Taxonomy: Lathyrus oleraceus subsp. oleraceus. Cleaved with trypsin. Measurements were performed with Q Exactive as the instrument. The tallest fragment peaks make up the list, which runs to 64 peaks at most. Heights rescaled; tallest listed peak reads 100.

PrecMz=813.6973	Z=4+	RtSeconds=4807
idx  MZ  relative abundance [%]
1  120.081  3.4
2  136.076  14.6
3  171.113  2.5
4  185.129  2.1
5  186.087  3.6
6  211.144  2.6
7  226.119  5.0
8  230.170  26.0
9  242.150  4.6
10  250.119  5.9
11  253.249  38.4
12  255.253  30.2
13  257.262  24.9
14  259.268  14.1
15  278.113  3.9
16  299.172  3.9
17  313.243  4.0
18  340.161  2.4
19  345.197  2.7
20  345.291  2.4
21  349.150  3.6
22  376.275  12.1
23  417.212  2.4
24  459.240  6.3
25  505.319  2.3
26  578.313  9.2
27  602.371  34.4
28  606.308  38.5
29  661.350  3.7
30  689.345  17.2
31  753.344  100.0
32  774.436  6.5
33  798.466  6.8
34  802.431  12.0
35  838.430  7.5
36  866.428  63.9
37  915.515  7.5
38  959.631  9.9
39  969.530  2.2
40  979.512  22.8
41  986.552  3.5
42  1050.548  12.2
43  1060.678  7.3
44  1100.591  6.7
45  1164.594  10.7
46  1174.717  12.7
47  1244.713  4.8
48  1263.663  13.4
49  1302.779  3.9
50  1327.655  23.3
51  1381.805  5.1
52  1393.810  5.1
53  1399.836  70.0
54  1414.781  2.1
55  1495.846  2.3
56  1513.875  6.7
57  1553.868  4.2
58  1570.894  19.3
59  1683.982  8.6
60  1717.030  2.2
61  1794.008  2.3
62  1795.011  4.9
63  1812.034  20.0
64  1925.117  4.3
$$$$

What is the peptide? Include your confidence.
- [+229.1629]-DGGFM[+15.9949]ILANYIGALGNPQNTK[+229.1629]PEK[+229.1629] | near certain, 99%

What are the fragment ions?
immonium F 120.081
immonium Y 136.076
IG internal 171.113
LA internal 185.129
AN internal 186.087
PQ internal 226.119
intact tag 230.170
IGA internal 242.150
NY-CO internal 250.119
NY internal 278.113
LAN internal 299.172
NPQ internal 340.161
b1 345.197
ANY internal 349.150
y1 376.275
b3 459.240
y2 505.319
a4 578.313
y3 602.371
b4 606.308
b5-CH4SO 689.345
b5 753.344
PQNTK[+229.1629] internal 798.466
b6-CH4SO 802.431
a6 838.430
b6 866.428
b7-CH4SO 915.515
y4 959.631
b7 979.512
b8-CH4SO 986.552
b8 1050.548
y5 1060.678
b9-CH4SO 1100.591
b9 1164.594
y6 1174.717
b10-CH4SO 1263.663
y7 1302.779
b10 1327.655
y8 1399.836
y9 1513.875
y10-NH3 1553.868
y10 1570.894
y11 1683.982
y13-NH3 1795.011
y13 1812.034
y14 1925.117

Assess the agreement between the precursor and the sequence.
Expected m/z 813.6980; deviation -0.9 ppm.

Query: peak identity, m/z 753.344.
Ion: b5. m/z: 753.344. Corresponds to the first 5 residues (DGGFM), charge 1+.

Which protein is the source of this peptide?
SOUL heme-binding family protein (KIW84_076631, A0A9D4VYD1, Pisum sativum), residues 79 to 102.